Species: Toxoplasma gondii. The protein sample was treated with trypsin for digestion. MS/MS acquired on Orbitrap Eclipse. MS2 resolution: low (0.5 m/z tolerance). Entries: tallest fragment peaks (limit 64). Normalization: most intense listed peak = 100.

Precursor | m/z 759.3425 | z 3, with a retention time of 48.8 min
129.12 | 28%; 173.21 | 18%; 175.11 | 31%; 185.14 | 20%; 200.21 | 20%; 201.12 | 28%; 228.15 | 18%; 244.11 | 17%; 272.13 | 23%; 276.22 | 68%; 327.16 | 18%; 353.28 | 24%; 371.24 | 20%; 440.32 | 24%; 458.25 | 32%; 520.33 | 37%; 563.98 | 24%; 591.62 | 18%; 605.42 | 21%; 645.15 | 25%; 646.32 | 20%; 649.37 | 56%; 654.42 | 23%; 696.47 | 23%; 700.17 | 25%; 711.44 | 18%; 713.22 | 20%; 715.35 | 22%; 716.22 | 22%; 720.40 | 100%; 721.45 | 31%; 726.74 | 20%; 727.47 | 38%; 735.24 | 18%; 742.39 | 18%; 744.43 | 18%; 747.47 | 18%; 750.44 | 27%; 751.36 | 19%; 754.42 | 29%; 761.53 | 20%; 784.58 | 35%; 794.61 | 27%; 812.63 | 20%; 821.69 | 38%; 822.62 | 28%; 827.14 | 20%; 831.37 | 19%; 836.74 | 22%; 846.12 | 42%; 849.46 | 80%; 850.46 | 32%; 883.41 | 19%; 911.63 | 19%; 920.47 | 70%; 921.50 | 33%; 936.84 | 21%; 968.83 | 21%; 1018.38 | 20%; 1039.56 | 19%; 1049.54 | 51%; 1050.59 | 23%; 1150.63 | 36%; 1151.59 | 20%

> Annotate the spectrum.
y1: 175.11
y2: 276.22
y4: 520.33
y5: 649.37
y6: 720.40
y7: 849.46
y8: 920.47
y9: 1049.54
y10: 1150.63
b2: 185.14
b3: 272.13
b4: 371.24
b5: 458.25
b7: 654.42
b8: 711.44
b10: 883.41
b12²⁺: 563.98
b4-H2O: 353.28
b5-H2O: 440.32
b13-H2O²⁺: 605.42
a3: 244.11
y6 isotope: 721.45
y7 isotope: 850.46
y8 isotope: 921.50
y9 isotope: 1050.59
y10 isotope: 1151.59

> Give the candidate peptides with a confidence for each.
SPSVSPVGTANETEAEAEEDTR [0.99]

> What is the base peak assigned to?
The ion at m/z 720.40 is y6, corresponding to the last 6 residues (AEEDTR), charge 1+.

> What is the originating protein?
Transmembrane protein (TGME49_222300, S8GU09), residues 1051 to 1072.

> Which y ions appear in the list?
y1, y2, y4, y5, y6, y7, y8, y9 and y10.